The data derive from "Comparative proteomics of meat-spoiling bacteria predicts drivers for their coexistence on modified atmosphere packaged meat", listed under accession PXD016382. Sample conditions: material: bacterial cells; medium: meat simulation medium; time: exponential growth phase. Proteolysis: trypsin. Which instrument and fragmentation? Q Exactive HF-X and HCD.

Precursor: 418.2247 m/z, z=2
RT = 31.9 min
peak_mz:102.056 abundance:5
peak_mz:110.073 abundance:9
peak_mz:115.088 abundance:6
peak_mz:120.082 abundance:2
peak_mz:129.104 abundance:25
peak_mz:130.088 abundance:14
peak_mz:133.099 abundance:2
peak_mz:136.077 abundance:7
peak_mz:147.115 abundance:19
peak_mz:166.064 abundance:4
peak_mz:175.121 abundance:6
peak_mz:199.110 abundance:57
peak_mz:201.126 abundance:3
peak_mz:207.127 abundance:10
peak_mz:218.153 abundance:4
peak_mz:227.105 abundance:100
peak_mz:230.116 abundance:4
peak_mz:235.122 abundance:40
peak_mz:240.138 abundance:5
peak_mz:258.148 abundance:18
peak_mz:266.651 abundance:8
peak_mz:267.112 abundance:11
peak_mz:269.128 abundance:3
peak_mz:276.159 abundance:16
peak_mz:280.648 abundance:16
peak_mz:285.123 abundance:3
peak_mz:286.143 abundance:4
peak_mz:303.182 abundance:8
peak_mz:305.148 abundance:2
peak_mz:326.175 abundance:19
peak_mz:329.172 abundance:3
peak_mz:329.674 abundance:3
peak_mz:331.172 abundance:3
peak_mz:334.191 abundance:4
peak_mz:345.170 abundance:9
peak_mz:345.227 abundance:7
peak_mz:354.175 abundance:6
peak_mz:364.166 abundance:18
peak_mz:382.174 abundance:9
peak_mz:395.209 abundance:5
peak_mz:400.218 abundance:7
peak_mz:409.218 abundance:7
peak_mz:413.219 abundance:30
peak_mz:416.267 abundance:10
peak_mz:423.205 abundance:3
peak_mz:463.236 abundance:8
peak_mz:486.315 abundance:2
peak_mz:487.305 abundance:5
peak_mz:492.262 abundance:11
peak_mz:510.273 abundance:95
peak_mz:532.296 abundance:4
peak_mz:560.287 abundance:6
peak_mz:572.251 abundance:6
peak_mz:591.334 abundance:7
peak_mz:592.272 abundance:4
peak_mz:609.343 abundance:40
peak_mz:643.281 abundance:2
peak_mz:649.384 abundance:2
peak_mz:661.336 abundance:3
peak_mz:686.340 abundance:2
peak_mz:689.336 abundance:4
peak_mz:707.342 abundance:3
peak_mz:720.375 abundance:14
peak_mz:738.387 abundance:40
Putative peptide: PEVPHEK (0.99)
PTMs: none
Calculated mass: 834.4236 Da
Precursor error: +13.5 ppm
Matched intensity: 82%
Backbone bonds with an ion: 6 of 6
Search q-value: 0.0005
Fragment assignments: 102.056 -> imm. E, 110.073 -> imm. H, 129.104 -> y(1)-H2O, 130.088 -> y(1)-NH3, 147.115 -> y(1), 199.110 -> a(2), 207.127 -> PH-CO internal, 227.105 -> b(2), 235.122 -> PH internal, 258.148 -> y(2)-H2O, 267.112 -> HE internal, 276.159 -> y(2), 280.648 -> b(5)²⁺, 326.175 -> b(3), 334.191 -> VPH internal, 345.170 -> b(6)²⁺, 364.166 -> PHE internal, 395.209 -> y(3)-H2O, 409.218 -> precursor-H2O²⁺, 413.219 -> y(3), 463.236 -> EVPH internal, 492.262 -> y(4)-H2O, 510.273 -> y(4), 532.296 -> a(5), 560.287 -> b(5), 591.334 -> y(5)-H2O, 609.343 -> y(5), 661.336 -> a(6), 689.336 -> b(6), 720.375 -> y(6)-H2O, 738.387 -> y(6)